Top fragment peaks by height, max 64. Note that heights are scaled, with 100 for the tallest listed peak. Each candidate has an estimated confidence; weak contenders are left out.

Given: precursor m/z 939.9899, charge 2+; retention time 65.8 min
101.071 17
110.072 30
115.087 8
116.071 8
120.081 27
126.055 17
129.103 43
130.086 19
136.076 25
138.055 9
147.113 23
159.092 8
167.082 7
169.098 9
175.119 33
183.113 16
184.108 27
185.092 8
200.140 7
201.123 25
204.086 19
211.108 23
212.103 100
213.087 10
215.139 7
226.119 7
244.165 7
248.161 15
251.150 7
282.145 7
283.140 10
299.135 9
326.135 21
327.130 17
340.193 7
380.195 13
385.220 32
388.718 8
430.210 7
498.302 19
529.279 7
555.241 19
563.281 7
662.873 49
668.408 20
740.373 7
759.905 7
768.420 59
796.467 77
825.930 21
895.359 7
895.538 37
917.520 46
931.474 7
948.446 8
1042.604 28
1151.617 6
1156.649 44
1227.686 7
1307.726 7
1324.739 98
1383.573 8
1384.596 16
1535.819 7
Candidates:
1. EVDPNPANFVGAGIIHTK [99%]
PTMs: none
Intensity explained: 74%
Cleavages seen: 13 of 17
Source protein: AP-2 complex subunit alpha-2 (AP2A2, O94973)
Species: Homo sapiens
Fragment matches:
H immonium: 110.072
F immonium: 120.081
y(1)-H2O: 129.103
y(1)-NH3: 130.086
y(1): 147.113
internal-PA: 169.098
internal-PN-CO: 184.108
internal-DP-CO: 185.092
a(2): 201.123
b(2)-H2O: 211.108
internal-PN: 212.103
internal-DP: 213.087
y(2): 248.161
internal-IH: 251.150
internal-NPA: 283.140
b(3)-H2O: 326.135
internal-DPN: 327.130
internal-PNPA: 380.195
y(3): 385.220
internal-PANF: 430.210
y(4): 498.302
internal-PANFV: 529.279
b(5): 555.241
y(13)++: 662.873
y(6): 668.408
y(15)-NH3++: 759.905
y(15)++: 768.420
y(8): 796.467
y(16)++: 825.930
y(9): 895.538
p-NH3++: 931.474
y(10): 1042.604
y(11): 1156.649
y(12): 1227.686
y(13): 1324.739

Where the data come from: This sample is of Homo sapiens origin. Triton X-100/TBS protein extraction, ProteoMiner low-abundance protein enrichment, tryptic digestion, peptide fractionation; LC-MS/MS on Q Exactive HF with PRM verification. The experiment used HCD for fragmentation.